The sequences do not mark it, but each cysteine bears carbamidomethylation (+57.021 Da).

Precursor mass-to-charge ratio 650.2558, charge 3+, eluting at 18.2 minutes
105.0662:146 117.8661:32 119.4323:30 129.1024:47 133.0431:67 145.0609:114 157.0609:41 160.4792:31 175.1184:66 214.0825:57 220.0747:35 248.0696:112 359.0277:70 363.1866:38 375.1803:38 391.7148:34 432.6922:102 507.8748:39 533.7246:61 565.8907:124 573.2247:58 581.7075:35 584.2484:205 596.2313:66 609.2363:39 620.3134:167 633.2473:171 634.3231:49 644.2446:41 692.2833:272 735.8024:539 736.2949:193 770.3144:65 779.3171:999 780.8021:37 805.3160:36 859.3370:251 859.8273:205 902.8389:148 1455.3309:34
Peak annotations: y1 (175.12), y5 (634.32), y6 2+ (375.18), y7 2+ (432.69), y9 2+ (533.72), y10 2+ (584.25), y12 2+ (692.28), y13 2+ (735.80), y14 2+ (779.32), y15 2+ (859.34), y15 3+ (573.22), y16 2+ (902.84), b2 (145.06), y14-H2O 2+ (770.31), b3-H2O (214.08), prec-H2O 3+ (644.24), SC-CO internal (220.07), SC internal (248.07), immonium C(cam) (133.04)
Top candidate: GSSCSSSETSDDDSESRR
Reliability: 0.99
Lower-ranked matches: -
Modifications: only the fixed ones; Cleavages seen: 11 of 17; Protein match: SNF-related serine/threonine-protein kinase (SNRK, Q9NRH2); Location: 535-552; Observed mass: 1947.746 Da; Order not fixed by the main ion series: G1-S2, S7-E8, S10-D11, S14-R17

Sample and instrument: The sample material stems from Homo sapiens. Sample details: material: colorectal tissue, microdissected cells (FFPE); clinical group: normal mucosa. Digest: trypsin. Peptides were fragmented with HCD.